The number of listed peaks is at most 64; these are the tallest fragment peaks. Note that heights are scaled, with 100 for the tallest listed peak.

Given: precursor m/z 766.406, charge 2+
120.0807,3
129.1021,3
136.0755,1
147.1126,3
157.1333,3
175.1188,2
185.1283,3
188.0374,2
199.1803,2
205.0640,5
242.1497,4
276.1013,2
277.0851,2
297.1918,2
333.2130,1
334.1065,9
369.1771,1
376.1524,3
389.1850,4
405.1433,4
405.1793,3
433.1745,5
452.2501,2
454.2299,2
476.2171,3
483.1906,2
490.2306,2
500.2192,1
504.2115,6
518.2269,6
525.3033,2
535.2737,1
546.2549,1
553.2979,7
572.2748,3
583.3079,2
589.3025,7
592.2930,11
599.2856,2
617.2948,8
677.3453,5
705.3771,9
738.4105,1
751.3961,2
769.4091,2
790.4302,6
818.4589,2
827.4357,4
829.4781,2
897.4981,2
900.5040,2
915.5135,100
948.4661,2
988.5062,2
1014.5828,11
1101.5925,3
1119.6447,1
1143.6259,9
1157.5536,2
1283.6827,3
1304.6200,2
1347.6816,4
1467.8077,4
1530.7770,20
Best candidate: LAGM[Oxidation]EVPIIGSDSVK
Probability correct: 0.99
Close rivals: none found
Mods: oxidation on M4
Share of listed intensity explained: 74%
Backbone bonds with an ion: 11 of 14
Order not fixed by the main ion series: L1-A2, S11-D12, S13-V14
Identified fragments: y1 at 147.1126, y3 at 333.2130, y5 at 535.2737, y6 at 592.2930, y7 at 705.3771, y8 at 818.4589, y9 at 915.5135, y10 at 1014.5828, y11 at 1143.6259, y13 at 1347.6816, b2 at 185.1283, b3 at 242.1497, b4 at 389.1850, b5 at 518.2269, b6 at 617.2948, b8 at 827.4357, y1-H2O at 129.1021, y9-H2O at 897.4981, y13-CH4SO at 1283.6827, b5-CH4SO at 454.2299, b5-H2O at 500.2192, b6-CH4SO at 553.2979, b6-H2O at 599.2856, a2 at 157.1333, a5 at 490.2306, a6 at 589.3025, int(GM[Oxidation]) at 205.0640, int(AGM[Oxidation]) at 276.1013, int(M[Oxidation]E) at 277.0851, int(GM[Oxidation]E) at 334.1065, int(M[Oxidation]EV) at 376.1524, int(AGM[Oxidation]E) at 405.1433, int(GM[Oxidation]EV) at 433.1745, int(PIIGSD) at 583.3079

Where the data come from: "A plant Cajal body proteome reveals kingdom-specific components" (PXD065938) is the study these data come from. The sample is from Nicotiana benthamiana. Recorded for this sample: material: leaf nuclear fractions and isolated Cajal bodies; extract: fluorescence-activated sorted nuclei and particles, crosslink reversed; method: label-free, Orbitrap Exploris 480, top20 HCD; pooled peak list. The proteins underwent trypsin digestion. Where isotope peaks gave a fragment's charge, it was converted to its singly charged m/z.